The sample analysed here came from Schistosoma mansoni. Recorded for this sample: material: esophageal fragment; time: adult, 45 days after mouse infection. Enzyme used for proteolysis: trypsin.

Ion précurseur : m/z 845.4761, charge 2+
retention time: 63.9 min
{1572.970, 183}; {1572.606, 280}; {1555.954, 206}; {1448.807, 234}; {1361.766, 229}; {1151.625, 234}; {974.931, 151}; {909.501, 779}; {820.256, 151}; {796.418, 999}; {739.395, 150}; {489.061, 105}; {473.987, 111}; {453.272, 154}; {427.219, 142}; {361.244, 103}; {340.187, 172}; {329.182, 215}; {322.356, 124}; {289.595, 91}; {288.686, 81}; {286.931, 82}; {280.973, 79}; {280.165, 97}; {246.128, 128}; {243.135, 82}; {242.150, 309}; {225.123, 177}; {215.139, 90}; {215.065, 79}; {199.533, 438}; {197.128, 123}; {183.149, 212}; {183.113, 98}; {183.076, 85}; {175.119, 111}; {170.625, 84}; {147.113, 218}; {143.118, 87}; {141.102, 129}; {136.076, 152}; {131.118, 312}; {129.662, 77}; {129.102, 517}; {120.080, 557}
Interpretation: LQSPIEIIGYSQTLK
P(correct): 99%
Mods: none
Molecular formula: C77H128N18O24
Calculated mass: 1688.9349 Da
Error: +1.6 ppm
Backbone bonds with an ion: 8 of 14
Measured neutral mass: 1688.938 Da
Order not shown by the fragments: L1-Q2, P4-I5, E6-I7, Y10-Q12, T13-L14
Peak annotations: {"147.113": "y1", "361.244": "y3", "739.395": "y6", "796.418": "y7", "909.501": "y8", "1151.625": "y10", "1361.766": "y12", "1448.807": "y13", "242.150": "b2", "329.182": "b3", "129.102": "y1-18", "225.123": "b2-17", "197.128": "internal-TL-18", "215.139": "internal-TL", "243.135": "internal-IE", "340.187": "internal-PIE", "427.219": "internal-SPIE", "453.272": "internal-PIEI", "136.076": "Imm-Y"}